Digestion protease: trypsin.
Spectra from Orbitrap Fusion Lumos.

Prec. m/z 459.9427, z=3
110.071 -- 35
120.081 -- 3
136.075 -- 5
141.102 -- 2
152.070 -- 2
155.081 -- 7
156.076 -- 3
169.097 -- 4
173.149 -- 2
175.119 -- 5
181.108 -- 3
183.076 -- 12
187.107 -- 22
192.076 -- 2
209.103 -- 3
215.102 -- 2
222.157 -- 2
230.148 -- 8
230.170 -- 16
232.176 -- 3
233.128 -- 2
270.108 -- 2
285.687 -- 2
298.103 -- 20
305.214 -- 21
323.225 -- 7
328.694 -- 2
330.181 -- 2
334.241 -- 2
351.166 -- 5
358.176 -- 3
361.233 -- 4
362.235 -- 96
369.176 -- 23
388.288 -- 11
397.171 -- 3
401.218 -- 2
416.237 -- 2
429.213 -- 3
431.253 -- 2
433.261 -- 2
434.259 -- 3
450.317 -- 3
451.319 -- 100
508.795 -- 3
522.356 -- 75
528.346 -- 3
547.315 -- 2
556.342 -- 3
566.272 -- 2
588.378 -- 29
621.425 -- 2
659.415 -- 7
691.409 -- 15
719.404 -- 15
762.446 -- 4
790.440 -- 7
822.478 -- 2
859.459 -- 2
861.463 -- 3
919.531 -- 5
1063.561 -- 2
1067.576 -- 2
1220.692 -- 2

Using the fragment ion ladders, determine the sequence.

A precursor at m/z 459.9427 with charge 3+ means a neutral mass of 1376.806 Da.

y ions, from the C-terminus, starting at water plus a proton (19.018):
y1 451.319: +432.301 = K(+304.21)
y2 588.378: +137.059 = H
y3 659.415: +71.037 = A
y4 822.478: +163.063 = Y
y5 919.531: +97.053 = P
From the last y ion up to MH+: 458.28 = perhaps G + P, after taking off the terminal +304.21 (order unknown)

b fragments, read from the N-terminus, starting with one proton (1.007):
b1 362.235: +361.228 = G with the terminal +304.21
b3 556.342: +194.107 = perhaps P + P
b4 719.404: +163.062 = Y
b5 790.440: +71.036 = A
The last b ion falls 569.36 short of MH+ minus water, which corresponds to perhaps H + K(+304.21) (order unknown)

From b 362.235, y 919.531 and the neutral mass: 97.05 = P

[TMTpro]-GPPYAHK[TMTpro], calculated mass 1376.806 Da, is the peptide that was matched.

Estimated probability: 99%
Marked peaks:
451.319 y(1) +K[TMTpro]
588.378 y(2) +H
659.415 y(3) +A
822.478 y(4) +Y
919.531 y(5) +P
508.795 y(6) 2+ +P
362.235 b(1) +[TMTpro]-G
556.342 b(3) +PP
719.404 b(4) +Y
790.440 b(5) +A
334.241 a(1)
528.346 a(3)
691.409 a(4)
762.446 a(5)
181.108 internal AH-CO
209.103 internal AH
358.176 internal PPY
429.213 internal PPYA
566.272 internal PPYAH
110.071 Imm-H
136.075 Imm-Y
305.214 cleaved tag